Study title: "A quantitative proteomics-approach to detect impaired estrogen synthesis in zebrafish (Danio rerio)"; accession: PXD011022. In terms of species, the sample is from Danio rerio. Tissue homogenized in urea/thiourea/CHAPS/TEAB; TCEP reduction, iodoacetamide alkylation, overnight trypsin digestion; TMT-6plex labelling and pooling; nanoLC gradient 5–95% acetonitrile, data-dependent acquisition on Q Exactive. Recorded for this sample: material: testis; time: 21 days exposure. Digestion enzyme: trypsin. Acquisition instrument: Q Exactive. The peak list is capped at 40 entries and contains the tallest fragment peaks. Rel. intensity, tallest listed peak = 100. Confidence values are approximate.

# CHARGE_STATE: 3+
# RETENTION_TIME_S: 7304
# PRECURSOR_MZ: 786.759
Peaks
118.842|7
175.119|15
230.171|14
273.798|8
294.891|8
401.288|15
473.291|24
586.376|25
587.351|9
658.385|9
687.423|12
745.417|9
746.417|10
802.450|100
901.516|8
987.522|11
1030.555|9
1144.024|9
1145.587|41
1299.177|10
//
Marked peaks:
175.119 y1
401.288 y3
587.351 y5
658.385 y6
745.417 y7
987.522 y9
473.291 b3
586.376 b4
687.423 b5
802.450 b6
901.516 b7
1030.555 b8
1145.587 b9
230.171 tag ion
Top hit: [TMT6plex]-VGSLTDVEDILNQSAADILR (0.99)
Modifications: a TMT 6/10/11-plex tag on the N-terminus
Molecular formula: C98[13C]4H173N26[15N]O36
Theoretical neutral mass: 2357.2641 Da
Share of listed intensity explained: 85%
Bond coverage: 13 of 19
Protein match: Laminin subunit beta-1 (lamb1a, Q8JHV7)
Position in protein: 1549-1568
Taxon: Danio rerio